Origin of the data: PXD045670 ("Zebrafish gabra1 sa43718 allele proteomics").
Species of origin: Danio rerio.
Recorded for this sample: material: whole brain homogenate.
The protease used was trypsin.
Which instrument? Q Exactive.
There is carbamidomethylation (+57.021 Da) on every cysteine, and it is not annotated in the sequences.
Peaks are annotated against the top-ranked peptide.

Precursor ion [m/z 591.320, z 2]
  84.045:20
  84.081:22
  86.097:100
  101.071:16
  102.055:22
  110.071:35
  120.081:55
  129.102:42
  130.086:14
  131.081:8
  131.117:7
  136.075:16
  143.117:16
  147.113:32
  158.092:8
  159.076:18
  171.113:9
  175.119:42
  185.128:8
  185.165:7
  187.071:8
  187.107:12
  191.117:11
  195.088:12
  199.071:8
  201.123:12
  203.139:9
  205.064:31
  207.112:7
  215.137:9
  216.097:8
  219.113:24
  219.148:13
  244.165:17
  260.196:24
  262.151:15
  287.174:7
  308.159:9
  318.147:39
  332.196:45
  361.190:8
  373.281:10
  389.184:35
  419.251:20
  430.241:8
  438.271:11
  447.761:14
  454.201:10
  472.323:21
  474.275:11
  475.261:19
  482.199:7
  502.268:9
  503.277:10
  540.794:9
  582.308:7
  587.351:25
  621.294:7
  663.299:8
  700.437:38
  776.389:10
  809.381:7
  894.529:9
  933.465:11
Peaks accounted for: y1 +R 175.119, y4 +ALL 472.323, y5 +D 587.351, y6 +L 700.437, y7(2+) +H 419.251, y8(2+) +G 447.761, y10(2+) +GE 540.794, b2 +TG 159.076, b5 +EGH 482.199, y1-NH3 158.092, y9-H2O(2+) 503.277, a2 131.081, a5 454.201, parent-H2O(2+) 582.308, Imm-E-H2O 84.045, Imm-L/I 86.097, Imm-E 102.055, Imm-H 110.071
Suggested sequence: TGEGHLDALLR
ID confidence: almost certain
Alternatives: none
Elemental formula: C50H84N16O17
Share of listed intensity explained: 36%
Backbone bonds with an ion: 8 of 10
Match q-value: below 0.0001
Protein: Aminopeptidase (npepps, A0A8M1NSE3)
Protein positions: 651-661
Protein's organism: Danio rerio
Observed mass: 1180.625 Da
Order not shown by the fragments: A8-L10